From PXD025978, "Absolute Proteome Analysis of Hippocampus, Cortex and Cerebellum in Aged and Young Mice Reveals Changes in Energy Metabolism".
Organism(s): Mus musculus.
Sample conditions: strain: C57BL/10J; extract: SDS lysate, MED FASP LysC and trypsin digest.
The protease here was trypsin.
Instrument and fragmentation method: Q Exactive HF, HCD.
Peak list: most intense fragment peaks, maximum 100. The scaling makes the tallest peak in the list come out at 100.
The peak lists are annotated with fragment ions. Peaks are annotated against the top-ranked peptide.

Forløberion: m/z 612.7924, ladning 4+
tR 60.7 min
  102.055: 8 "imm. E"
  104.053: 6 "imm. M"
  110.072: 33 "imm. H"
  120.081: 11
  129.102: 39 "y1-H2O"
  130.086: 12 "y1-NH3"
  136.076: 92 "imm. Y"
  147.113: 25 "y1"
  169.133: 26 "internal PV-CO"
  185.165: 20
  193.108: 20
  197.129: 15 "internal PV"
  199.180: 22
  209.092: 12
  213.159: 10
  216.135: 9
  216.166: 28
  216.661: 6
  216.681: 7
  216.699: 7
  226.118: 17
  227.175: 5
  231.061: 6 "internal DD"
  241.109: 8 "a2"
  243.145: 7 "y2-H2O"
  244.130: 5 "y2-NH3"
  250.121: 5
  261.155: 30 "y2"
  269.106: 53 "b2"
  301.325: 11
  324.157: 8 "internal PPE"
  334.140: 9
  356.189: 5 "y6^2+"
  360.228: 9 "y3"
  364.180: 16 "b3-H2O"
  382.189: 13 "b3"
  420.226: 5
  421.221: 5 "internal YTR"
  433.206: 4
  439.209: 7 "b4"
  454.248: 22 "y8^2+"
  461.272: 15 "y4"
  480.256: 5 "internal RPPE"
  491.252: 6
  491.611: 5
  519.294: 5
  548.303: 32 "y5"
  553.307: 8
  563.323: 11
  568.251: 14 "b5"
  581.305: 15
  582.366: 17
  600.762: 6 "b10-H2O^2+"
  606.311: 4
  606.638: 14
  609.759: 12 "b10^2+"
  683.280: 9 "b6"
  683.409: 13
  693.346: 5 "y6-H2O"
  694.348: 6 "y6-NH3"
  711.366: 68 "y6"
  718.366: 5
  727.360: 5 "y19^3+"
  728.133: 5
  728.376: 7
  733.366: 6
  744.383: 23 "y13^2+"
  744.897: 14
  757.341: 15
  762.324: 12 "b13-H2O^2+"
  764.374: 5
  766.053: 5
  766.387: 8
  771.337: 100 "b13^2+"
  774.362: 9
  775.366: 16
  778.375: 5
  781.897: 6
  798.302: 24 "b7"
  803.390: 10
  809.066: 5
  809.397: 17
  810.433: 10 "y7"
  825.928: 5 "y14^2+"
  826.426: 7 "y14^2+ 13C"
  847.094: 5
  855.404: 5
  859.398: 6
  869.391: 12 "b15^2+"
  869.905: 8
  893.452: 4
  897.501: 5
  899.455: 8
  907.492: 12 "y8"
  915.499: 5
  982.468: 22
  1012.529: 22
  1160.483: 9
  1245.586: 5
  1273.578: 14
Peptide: HMLGEDDYTRPPEPVYSTVNK
Estimated probability: 99%
PTMs: none; Calculated monoisotopic mass: 2447.1427 Da; Share of listed intensity explained: 60%; Source protein: Disks large homolog 2 (Dlg2, Q91XM9); Residues: 333-353; Protein's organism: Mus musculus